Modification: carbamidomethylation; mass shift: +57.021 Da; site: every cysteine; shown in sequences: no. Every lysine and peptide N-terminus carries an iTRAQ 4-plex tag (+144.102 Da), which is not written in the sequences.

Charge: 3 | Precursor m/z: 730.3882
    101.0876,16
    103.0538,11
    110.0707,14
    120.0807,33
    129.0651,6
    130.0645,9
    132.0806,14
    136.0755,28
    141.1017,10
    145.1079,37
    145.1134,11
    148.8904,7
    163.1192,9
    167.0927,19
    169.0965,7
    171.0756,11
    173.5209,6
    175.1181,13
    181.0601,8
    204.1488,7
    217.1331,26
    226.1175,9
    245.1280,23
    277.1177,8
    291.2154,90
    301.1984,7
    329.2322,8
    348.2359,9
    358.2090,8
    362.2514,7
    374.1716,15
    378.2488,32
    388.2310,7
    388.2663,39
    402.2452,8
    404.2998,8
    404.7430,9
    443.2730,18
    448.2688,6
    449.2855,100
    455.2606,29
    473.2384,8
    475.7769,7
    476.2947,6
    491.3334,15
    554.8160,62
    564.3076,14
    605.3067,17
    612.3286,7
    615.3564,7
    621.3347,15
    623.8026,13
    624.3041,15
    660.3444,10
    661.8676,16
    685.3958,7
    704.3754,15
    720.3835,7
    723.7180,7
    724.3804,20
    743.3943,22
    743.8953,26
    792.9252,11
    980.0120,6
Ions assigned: 291.2154 is y1, 378.2488 is y2, 449.2855 is y3, 564.3076 is y4, 621.3347 is y5, 554.8160 is y8(2+), 612.3286 is y9(2+), 661.8676 is y10(2+), 743.3943 is y11(2+), 792.9252 is y12(2+), 605.3067 is b4, 704.3754 is b5, 204.1488 is a1, 301.1984 is a2, 448.2688 is a3, 724.3804 is p-H2O(3+), 217.1331 is PF-CO internal, 245.1280 is PF internal, 277.1177 is FE internal, 374.1716 is PFE internal, 388.2310 is DK internal, 473.2384 is PFEV internal, 120.0807 is imm. F, 136.0755 is imm. Y, 145.1079 is whole tag, 743.8953 is y11(2+) 13C
Putative peptide: SPFEVYVDKSQGDASK (confident, 99%)
Formula: C89[13C]9H153N22[15N]3O31 | Calculated monoisotopic mass: 2188.1377 Da | Mass error: +2.3 ppm | Explained intensity: 61% | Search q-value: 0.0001 | From protein: Filamin-A (FLNA, P21333) | Residues: 368-383 | Protein's organism: Homo sapiens

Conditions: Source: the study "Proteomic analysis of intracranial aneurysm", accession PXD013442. Taxon: Homo sapiens. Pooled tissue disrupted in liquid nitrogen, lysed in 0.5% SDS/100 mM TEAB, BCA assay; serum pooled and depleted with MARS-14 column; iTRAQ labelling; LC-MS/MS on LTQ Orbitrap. Experimental condition: material: brain vessel tissue; groups in itraq mix: control and three intracranial aneurysm subgroups (pooled). The sample was digested using trypsin. Tandem mass spectra were obtained on LTQ Orbitrap by means of HCD fragmentation.